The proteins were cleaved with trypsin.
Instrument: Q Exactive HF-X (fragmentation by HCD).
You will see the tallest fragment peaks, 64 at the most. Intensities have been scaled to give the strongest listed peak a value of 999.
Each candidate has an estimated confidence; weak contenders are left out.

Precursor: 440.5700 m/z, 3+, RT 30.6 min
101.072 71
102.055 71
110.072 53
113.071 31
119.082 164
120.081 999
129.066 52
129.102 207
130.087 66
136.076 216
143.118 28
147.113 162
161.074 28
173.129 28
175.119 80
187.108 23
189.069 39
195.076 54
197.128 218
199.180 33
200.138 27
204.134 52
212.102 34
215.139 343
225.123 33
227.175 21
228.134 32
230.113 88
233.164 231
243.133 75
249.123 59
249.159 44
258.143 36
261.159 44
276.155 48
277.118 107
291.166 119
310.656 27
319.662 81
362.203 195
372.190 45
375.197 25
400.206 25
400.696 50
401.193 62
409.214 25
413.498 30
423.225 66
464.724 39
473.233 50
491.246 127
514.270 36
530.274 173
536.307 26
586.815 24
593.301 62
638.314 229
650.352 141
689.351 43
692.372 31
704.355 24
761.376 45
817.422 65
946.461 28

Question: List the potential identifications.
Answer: FILEQQEREK
Certainty: almost certain, 99%

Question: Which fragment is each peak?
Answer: 120.081: F immonium | 233.164: a2 | 129.102: y1-H2O | 530.274: y8++ | 147.113: y1 | 102.055: E immonium | 101.072: Q immonium | 130.087: y1-NH3 | 817.422: y6 | 400.696: y6-NH3++ | 276.155: y2 | 261.159: b2 | 689.351: y5 | 464.724: y7-H2O++ | 258.143: y2-H2O | 514.270: b8-NH3++ | 946.461: y7 | 400.206: y6-H2O++ | 409.214: y6++ | 586.815: y9++

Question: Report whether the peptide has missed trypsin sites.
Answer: No cut occurred after R8, so the count is 1.

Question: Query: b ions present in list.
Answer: b2.